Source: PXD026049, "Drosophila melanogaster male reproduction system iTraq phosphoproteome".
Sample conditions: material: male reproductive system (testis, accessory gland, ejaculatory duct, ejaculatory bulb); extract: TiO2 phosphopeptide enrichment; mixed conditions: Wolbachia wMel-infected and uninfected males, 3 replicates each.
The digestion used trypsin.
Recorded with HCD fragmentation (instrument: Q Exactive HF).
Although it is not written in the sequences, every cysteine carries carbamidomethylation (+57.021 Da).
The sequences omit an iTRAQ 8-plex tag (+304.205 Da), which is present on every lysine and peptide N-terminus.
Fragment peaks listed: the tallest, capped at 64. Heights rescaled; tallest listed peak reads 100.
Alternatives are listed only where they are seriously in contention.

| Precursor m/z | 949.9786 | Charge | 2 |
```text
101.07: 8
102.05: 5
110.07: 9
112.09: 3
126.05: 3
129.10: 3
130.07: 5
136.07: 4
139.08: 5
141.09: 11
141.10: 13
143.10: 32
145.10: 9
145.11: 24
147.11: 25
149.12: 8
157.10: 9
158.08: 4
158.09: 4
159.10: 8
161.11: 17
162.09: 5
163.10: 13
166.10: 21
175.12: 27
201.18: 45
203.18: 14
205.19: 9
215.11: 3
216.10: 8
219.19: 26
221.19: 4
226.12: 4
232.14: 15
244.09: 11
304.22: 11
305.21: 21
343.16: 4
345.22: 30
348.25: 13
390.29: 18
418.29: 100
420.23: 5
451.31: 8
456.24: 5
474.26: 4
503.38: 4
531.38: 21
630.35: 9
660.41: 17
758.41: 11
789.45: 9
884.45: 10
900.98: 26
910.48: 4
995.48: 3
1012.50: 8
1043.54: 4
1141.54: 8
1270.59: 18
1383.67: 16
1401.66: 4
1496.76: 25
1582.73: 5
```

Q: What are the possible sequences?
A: LIEEQGS(+79.97)GAGVEIGR
Assignment confidence: 99%
Other contenders: -

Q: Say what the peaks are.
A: 101.07 Q immonium; 102.05 E immonium; 112.09 R-NH3 immonium; 129.10 int GV-CO; 157.10 int GV; 158.09 y1-NH3+; 175.12 y1+; 215.11 y2-NH3+; 232.14 y2+; 345.22 y3+; 390.29 a1+; 418.29 b1+; 474.26 y4+; 503.38 a2+; 531.38 b2+; 630.35 y6+; 660.41 b3+; 758.41 y8+; 789.45 b4+; 884.45 y10-H3PO4+; 900.98 p-H3PO4++; 1012.50 y11-H3PO4+; 1043.54 b7-H3PO4+; 1141.54 b7+; 1270.59 y13-H3PO4+; 1383.67 y14-H3PO4+

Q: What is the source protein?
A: MIP22547p1 (Ccy-RA, A0A0D4RRR4), residues 776 to 790; it is shared, with other genes numbering 1.

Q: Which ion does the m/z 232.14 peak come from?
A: m/z 232.14 is assigned as y2+, that is, the last 2 residues (GR), charge 1+.